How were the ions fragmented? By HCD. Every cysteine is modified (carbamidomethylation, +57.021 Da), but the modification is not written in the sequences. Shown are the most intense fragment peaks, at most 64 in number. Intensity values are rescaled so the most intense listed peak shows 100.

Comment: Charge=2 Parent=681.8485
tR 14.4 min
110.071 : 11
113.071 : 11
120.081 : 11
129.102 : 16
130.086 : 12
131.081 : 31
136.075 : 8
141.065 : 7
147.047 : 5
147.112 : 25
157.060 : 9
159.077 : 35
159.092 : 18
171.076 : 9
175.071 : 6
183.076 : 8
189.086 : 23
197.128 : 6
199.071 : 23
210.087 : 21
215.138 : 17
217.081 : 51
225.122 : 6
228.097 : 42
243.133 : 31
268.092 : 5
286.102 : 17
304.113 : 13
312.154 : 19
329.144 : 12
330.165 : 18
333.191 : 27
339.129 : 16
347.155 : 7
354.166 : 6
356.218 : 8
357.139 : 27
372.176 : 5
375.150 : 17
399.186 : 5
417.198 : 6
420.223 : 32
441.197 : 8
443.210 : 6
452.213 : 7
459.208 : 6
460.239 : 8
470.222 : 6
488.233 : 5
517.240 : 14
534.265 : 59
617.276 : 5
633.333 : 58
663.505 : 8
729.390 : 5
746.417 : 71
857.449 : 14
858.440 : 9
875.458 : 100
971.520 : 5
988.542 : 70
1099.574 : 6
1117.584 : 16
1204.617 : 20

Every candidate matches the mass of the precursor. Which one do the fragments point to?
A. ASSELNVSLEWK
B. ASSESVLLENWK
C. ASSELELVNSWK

C, which is ASSELELVNSWK.

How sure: 0.99
Peak assignments: 129.102 y1-18, 130.086 y1-17, 131.081 a2, 141.065 b2-18, 147.112 y1, 157.060 int(SS-18), 159.077 b2, 159.092 W immonium, 175.071 int(SS), 189.086 int(SE-28), 199.071 int(SE-18), 215.138 int(EL-28), 217.081 int(SE), 225.122 int(EL-18), 228.097 b3-18, 243.133 int(EL), 286.102 int(SSE-18), 304.113 int(SSE), 312.154 int(SEL-18), 330.165 int(SEL), 333.191 y2, 347.155 a4, 354.166 int(ELE-18), 356.218 int(LEL), 357.139 b4-18, 372.176 int(ELE), 375.150 b4, 417.198 int(SSEL), 420.223 y3, 459.208 int(SELE), 460.239 a5, 470.222 b5-18, 488.233 b5, 517.240 y4-17, 534.265 y4, 617.276 b6, 633.333 y5, 729.390 y6-17, 746.417 y6, 857.449 y7-18, 858.440 y7-17, 875.458 y7, 971.520 y8-17, 988.542 y8, 1099.574 y9-18, 1117.584 y9, 1204.617 y10